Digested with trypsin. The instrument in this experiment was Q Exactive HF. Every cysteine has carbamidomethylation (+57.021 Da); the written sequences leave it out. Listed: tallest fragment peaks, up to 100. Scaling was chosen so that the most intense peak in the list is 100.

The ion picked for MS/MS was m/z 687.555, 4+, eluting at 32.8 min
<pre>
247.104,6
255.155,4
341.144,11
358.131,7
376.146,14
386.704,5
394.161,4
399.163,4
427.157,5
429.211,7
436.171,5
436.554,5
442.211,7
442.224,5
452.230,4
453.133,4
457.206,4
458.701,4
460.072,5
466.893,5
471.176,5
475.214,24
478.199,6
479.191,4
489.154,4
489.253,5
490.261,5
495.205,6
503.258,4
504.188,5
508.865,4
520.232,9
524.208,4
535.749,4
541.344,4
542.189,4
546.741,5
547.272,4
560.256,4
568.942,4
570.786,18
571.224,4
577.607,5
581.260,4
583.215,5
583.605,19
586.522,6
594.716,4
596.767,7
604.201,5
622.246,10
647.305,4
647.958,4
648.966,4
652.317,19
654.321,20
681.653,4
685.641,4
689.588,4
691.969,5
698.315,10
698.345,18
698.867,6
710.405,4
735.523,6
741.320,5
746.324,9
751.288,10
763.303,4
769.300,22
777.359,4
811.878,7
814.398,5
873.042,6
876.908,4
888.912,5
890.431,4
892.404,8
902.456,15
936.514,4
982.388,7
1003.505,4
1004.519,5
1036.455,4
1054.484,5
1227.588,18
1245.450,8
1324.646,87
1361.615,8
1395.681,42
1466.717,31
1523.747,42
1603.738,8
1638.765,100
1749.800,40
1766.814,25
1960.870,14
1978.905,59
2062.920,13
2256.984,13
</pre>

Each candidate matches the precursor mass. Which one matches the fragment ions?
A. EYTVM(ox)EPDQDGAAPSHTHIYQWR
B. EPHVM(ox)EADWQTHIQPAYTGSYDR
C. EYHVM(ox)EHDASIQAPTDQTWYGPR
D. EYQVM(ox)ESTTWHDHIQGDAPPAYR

Candidate A: EYTVM(ox)EPDQDGAAPSHTHIYQWR. Matched b and y ions per candidate: 18 for A, 1 for B, 0 for C and 2 for D.

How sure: firm
Identified fragments:
- 341.144: internal PDQ
- 376.146: b3-H2O
- 394.161: b3
- 442.224: y10³⁺
- 475.214: b4-H2O
- 489.253: y3
- 560.256: internal PSHTH
- 570.786: y8²⁺
- 622.246: b5-H2O
- 652.317: y4
- 654.321: y10-NH3²⁺
- 698.345: y11²⁺
- 751.288: b6-H2O
- 769.300: b6
- 902.456: y6
- 1003.505: y7
- 1054.484: y18²⁺
- 1227.588: y9
- 1324.646: y10
- 1395.681: y11
- 1466.717: y12
- 1523.747: y13
- 1638.765: y14
- 1749.800: y15-NH3
- 1766.814: y15
- 1978.905: y17